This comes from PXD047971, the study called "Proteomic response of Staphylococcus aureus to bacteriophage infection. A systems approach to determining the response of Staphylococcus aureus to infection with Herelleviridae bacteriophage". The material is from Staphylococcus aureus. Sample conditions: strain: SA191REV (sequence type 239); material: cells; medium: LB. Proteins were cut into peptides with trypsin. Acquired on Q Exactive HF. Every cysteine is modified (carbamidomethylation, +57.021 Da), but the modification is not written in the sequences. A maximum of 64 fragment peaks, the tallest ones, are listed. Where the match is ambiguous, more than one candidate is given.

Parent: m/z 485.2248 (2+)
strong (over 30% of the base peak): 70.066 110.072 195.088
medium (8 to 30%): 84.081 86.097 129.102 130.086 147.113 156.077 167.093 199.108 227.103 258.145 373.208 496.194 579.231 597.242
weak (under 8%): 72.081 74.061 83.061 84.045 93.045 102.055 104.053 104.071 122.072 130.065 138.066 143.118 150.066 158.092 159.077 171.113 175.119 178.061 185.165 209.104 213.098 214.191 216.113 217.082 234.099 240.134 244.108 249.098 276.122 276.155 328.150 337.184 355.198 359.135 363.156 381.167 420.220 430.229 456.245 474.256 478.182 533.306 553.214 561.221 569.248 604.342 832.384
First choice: HGWDTPEK
Confidence: 99%
Share of listed intensity explained: 81%; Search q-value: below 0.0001; Precursor neutral mass: 968.435 Da; Order not fixed by the main ion series: none
Annotated peaks:
| m/z | ion |
|---|---|
| 70.066 | immonium P |
| 74.061 | immonium T |
| 84.045 | immonium E-H2O |
| 84.081 | immonium K-NH3 |
| 102.055 | immonium E |
| 110.072 | immonium H |
| 129.102 | y1-H2O+ |
| 130.086 | y1-NH3+ |
| 147.113 | y1+ |
| 167.093 | a2+ |
| 171.113 | int(TP-CO) |
| 195.088 | b2+ |
| 199.108 | int(TP) |
| 216.113 | int(GW-CO) |
| 217.082 | int(DT) |
| 227.103 | int(PE) |
| 244.108 | int(GW) |
| 258.145 | y2-H2O+ |
| 276.155 | y2+ |
| 328.150 | int(TPE) |
| 355.198 | y3-H2O+ |
| 359.135 | int(GWD) |
| 363.156 | b3-H2O+ |
| 373.208 | y3+ |
| 381.167 | b3+ |
| 456.245 | y4-H2O+ |
| 474.256 | y4+ |
| 478.182 | b4-H2O+ |
| 496.194 | b4+ |
| 569.248 | a5+ |
| 579.231 | b5-H2O+ |
| 597.242 | b5+ |
| 832.384 | y7+ |